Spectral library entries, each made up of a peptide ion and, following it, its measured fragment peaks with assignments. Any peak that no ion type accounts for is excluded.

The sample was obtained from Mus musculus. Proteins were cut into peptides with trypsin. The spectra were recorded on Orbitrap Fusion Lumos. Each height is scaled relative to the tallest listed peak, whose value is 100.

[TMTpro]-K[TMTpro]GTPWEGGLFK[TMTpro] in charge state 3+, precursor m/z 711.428
- 451.319:100.0% = y1
- 305.214:39.7% = intact tag
- 598.387:32.0% = y2
- 825.513:29.7% = y5
- 1237.685:22.9% = y8
- 448.296:21.1% = b3++
- 120.080:18.0% = imm. F
- 954.553:14.0% = y6
- 768.491:9.7% = y4
- 159.091:9.0% = imm. W
- 737.514:8.3% = b1
- 867.587:8.1% = a3
- 794.535:8.0% = b2
- 413.181:7.3% = int(PWE)
- 1534.883:6.5% = b9
- 895.582:6.4% = b3
Confidence: 99%